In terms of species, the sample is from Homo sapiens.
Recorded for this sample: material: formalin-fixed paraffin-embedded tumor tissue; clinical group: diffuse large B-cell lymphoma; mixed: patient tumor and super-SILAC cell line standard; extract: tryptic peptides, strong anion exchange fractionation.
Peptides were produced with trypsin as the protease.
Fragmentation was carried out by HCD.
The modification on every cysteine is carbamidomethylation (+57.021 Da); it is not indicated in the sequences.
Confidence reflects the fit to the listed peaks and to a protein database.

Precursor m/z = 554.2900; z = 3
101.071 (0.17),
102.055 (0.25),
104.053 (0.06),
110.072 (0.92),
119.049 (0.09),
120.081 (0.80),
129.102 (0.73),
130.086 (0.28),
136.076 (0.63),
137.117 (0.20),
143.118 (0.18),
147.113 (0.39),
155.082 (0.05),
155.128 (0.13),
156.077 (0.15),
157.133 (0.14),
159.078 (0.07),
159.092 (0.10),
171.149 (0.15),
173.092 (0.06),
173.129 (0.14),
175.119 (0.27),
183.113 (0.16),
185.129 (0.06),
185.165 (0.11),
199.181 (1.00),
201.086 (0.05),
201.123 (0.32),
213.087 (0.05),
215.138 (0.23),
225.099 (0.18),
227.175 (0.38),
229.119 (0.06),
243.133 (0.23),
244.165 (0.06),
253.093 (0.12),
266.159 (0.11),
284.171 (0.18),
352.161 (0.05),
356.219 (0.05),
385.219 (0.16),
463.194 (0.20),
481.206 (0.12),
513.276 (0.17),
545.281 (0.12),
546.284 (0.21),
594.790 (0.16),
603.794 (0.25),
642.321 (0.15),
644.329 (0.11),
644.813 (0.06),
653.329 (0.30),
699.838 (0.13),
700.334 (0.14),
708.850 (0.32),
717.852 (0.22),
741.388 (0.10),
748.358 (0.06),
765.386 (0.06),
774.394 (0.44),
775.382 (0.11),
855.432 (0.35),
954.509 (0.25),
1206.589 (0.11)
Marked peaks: 147.113 [y1+ +K], 284.171 [y2+ +H], 385.219 [y3+ +T], 513.276 [y5+ +GA], 642.321 [y6+ +E], 741.388 [y7+ +V], 855.432 [y8+ +N], 954.509 [y9+ +V], 546.284 [y10++ +H], 1206.589 [y11+ +N(deam)], 603.794 [y11++], 653.329 [y12++ +V], 717.852 [y13++ +E], 774.394 [y14++ +L], 227.175 [b2+ +IL], 356.219 [b3+ +E], 129.102 [y1-H2O+], 130.086 [y1-NH3+], 266.159 [y2-H2O+], 644.329 [y12-H2O++], 644.813 [y12-NH3++], 708.850 [y13-H2O++], 765.386 [y14-H2O++], 199.181 [a2+], 155.082 [internal AT-H2O], 173.092 [internal AT], 201.123 [internal EV-CO], 215.138 [internal LE-CO], 225.099 [internal N(deam)H-CO], 229.119 [internal EV], 243.133 [internal LE], 253.093 [internal N(deam)H], 352.161 [internal VN(deam)H], 481.206 [internal EVN(deam)H], 102.055 [E immonium], 110.072 [H immonium]
Possible sequences: {"ILEVN(deam)HVNVEGATHK": "very likely, 90%"}
Modified residues: deamidation on N5 | Formula: C72H117N21O24 | Calculated mass: 1659.8580 Da | Mass error: -5.9 ppm | Explained intensity: 66% | Backbone bonds with an ion: 13 of 14 | Source protein: Sorting nexin-27 (SNX27, Q96L92) | Measured neutral mass: 1659.848 Da | Order not shown by the fragments: G11-A12